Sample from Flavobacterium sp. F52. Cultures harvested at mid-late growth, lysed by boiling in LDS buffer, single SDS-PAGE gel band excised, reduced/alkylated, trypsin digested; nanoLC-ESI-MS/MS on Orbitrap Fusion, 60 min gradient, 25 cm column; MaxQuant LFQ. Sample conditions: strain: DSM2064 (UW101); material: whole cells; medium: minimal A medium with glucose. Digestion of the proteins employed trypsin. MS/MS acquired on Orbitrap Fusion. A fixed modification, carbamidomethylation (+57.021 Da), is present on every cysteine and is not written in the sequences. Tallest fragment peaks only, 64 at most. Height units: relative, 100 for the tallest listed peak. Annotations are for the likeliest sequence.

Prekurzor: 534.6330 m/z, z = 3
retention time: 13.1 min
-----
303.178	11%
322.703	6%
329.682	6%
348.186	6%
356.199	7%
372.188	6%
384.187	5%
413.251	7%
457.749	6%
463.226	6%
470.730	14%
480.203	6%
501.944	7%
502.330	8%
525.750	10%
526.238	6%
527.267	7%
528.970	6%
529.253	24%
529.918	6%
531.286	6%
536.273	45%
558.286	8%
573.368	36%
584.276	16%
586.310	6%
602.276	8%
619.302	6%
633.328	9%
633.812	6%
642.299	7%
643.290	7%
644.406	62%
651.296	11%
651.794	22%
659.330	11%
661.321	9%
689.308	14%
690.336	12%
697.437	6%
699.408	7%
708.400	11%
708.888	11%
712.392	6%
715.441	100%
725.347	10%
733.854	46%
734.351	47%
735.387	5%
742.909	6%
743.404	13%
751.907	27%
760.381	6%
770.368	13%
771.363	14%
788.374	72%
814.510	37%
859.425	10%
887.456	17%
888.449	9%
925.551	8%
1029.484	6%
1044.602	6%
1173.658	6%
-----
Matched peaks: {"y7": 715.44, "b7": 788.37, "y6": 644.41, "y8": 814.51, "y5": 573.37, "y14 2+": 751.91, "b8": 887.46, "b9-H2O 2+": 470.73, "y14-NH3 2+": 743.40, "b7-H2O": 770.37, "y13 2+": 708.40, "b6": 659.33, "b5": 558.29, "y4": 502.33, "y9-H2O": 925.55, "b6-NH3": 642.30, "y10": 1044.60, "internal-DKQ": 372.19, "a7": 760.38, "y6 2+": 322.70, "y14-H2O 2+": 742.91}
First choice: VSDKQTEVAAANIKK
Probability: 0.99
Close rivals: n/a
Modified residues: none
Chemical formula: C68H120N20O24
Matched intensity: 49%
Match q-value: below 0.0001
Neutral mass: 1600.877 Da